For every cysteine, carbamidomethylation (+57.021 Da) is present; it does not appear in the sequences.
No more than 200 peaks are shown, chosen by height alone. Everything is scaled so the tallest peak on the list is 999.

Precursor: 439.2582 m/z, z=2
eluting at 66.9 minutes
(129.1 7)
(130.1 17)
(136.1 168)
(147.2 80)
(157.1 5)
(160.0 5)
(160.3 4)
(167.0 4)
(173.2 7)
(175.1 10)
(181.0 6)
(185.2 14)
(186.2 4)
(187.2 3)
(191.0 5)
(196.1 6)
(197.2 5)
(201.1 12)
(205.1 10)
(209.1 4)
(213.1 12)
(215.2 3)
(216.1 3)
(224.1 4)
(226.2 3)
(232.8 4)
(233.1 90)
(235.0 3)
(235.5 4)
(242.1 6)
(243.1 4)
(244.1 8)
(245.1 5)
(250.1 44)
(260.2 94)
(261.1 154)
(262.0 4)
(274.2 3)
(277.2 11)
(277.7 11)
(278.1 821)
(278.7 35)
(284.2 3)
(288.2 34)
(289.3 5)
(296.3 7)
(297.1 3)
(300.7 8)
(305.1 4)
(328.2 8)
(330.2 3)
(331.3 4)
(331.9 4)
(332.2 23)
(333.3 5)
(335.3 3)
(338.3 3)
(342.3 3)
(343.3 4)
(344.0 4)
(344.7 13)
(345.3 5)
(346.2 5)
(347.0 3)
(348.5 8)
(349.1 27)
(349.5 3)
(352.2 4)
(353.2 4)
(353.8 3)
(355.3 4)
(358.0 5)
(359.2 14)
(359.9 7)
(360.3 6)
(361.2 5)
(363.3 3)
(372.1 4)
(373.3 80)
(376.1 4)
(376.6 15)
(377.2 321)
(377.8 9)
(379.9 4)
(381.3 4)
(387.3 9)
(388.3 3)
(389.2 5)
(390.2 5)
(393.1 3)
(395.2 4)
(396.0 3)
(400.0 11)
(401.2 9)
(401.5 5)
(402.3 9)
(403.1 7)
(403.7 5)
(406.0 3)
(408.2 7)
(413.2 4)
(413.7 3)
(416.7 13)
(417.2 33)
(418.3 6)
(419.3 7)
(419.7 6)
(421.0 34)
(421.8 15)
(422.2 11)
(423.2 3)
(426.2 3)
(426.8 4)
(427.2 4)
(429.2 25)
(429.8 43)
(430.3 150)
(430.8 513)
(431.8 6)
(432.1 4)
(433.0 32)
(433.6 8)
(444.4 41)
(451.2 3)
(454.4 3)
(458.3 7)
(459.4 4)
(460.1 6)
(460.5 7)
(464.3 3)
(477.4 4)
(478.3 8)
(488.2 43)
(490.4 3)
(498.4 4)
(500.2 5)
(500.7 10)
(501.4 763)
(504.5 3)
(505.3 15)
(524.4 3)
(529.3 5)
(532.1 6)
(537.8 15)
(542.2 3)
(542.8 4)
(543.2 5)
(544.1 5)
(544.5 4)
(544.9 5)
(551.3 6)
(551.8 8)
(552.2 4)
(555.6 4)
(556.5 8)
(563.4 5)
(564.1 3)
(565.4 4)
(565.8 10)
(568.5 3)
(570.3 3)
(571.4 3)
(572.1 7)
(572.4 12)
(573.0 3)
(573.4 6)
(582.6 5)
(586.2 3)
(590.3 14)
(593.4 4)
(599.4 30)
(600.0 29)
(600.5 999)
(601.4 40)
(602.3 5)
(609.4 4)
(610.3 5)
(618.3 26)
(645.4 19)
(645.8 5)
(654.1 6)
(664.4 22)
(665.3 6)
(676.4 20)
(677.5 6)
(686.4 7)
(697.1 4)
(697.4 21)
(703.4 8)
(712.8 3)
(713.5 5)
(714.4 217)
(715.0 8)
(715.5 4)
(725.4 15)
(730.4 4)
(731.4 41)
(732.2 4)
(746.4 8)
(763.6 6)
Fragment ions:
147.2: y(1)
250.1: a(2)
260.2: y(2)
261.1: b(2)-NH3
278.1: b(2)
373.3: y(3)
377.2: b(3)
417.2: b(4)-NH3
418.3: b(4)-NH3 M+1
430.3: precursor-H2O^2+
444.4: y(4)
488.2: b(5)-NH3
501.4: y(5)
600.5: y(6)
618.3: b(6)
697.4: y(7)-NH3
714.4: y(7) or b(7)-NH3
731.4: b(7)
Call: YNVGAILK
Confidence: very strong, 99%
Not ruled out: n/a
Modifications: none
Formula: C41H68N10O11
Monoisotopic mass: 876.5069 Da
Precursor mass error: -5.8 ppm
Intensity explained: 65%
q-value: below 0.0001
Precursor neutral mass: 876.502 Da
Order not fixed by the main ion series: Y1-N2

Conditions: In terms of species, the sample is from Prymnesium parvum. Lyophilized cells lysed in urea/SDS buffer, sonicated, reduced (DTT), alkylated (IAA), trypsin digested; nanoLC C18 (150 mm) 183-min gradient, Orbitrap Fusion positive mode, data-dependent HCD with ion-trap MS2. The sample: strain: 12B1; material: lyophilized cell pellet; extract: tryptic peptides (urea/SDS lysate). Digested with trypsin. MS/MS on Orbitrap Fusion, fragmentation by CID. Expect fragment mass errors of up to 0.5 m/z.